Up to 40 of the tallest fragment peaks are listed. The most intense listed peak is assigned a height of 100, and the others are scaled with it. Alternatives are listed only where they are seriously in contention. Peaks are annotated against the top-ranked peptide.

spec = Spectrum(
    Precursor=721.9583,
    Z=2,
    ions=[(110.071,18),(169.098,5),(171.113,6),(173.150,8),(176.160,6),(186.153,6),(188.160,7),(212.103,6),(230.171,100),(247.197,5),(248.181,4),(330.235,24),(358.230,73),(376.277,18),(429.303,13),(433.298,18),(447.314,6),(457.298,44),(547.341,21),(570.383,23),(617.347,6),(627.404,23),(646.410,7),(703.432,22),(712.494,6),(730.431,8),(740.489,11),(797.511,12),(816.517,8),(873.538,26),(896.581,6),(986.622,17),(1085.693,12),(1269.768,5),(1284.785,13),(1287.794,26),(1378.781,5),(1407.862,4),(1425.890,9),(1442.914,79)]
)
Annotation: 171.113 is internal LG, 230.171 is cleaved tag, 330.235 is a1, 358.230 is b1, 376.277 is y1, 429.303 is a2, 433.298 is y2, 457.298 is b2, 547.341 is y3, 570.383 is b3, 627.404 is b4, 646.410 is y4, 703.432 is y5, 712.494 is a5, 740.489 is b5, 797.511 is b6, 816.517 is y6, 873.538 is y7, 896.581 is b7, 986.622 is y8, 1085.693 is y9, 1442.914 is precursor
Candidates:
  [TMT6plex]-QVLGLGVNGK[TMT6plex] [very high, 99%]
Modifications: a TMT 6/10/11-plex tag on the N-terminus and a TMT 6/10/11-plex tag on K10 | Molecular formula: C59[13C]8H117N15[15N]2O17 | Theoretical neutral mass: 1441.9022 Da | Precursor error: -0.1 ppm | Share of listed intensity explained: 79% | Backbone bonds with an ion: 9 of 9 | From protein: MAP kinase-activated protein kinase 3 (MAPKAPK3, Q16644) | Residues the ladder does not order: none

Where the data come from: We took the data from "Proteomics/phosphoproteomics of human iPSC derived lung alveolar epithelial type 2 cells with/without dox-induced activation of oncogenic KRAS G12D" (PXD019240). Species: Homo sapiens. Sample details: strain: iPSC line with NKX2-1 GFP and SFTPC tdTomato reporters; material: iPSC-derived alveolar epithelial type 2 cells; genotype: doxycycline-inducible KRAS G12D in AAVS1; extract: whole proteome; tmt mix: doxycycline vs vehicle. Protease for the digest: trypsin. These spectra were measured on Q Exactive HF-X. These are deconvoluted peaks, so an ion of higher charge, the precursor included, can appear at its 1+ m/z.